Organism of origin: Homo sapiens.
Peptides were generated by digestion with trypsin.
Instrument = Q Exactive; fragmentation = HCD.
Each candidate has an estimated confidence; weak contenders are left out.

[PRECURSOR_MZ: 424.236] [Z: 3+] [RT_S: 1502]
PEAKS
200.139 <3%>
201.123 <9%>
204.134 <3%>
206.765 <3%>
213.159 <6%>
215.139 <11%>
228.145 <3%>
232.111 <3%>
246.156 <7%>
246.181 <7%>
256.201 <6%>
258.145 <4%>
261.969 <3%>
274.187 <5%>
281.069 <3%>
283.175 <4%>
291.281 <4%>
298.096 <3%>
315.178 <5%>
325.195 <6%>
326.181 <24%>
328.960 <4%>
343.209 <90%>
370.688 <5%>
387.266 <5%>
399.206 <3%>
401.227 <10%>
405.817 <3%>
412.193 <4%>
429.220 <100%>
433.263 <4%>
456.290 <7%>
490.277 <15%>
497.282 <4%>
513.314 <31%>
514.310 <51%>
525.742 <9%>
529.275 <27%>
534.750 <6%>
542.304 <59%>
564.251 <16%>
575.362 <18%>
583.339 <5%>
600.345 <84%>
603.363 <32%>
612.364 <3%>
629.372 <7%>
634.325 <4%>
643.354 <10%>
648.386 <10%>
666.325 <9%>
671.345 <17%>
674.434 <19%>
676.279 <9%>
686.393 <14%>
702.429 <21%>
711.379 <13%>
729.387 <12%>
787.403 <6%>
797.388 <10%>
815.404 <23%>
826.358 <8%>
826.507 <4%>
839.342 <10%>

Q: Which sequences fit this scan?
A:
- RASNLESGIPAR - 0.99

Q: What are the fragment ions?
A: b4 = 429.220, y3 = 343.209, y6 = 600.345, b5 = 542.304, a5 = 514.310, y5 = 513.314, y3-NH3 = 326.181, b8 = 815.404, b6 = 671.345, y7-H2O = 711.379, y7 = 729.387, b8-H2O = 797.388, a6 = 643.354, a4 = 401.227, y2 = 246.156, y4 = 456.290, y3-H2O = 325.195, a8 = 787.403, b7-H2O^2 = 370.688, b3 = 315.178, internal SGI = 258.145, b4-NH3 = 412.193, b2 = 228.145

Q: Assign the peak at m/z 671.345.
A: The signal at m/z 671.345 corresponds to b6, namely the first 6 residues (RASNLE), charge 1+.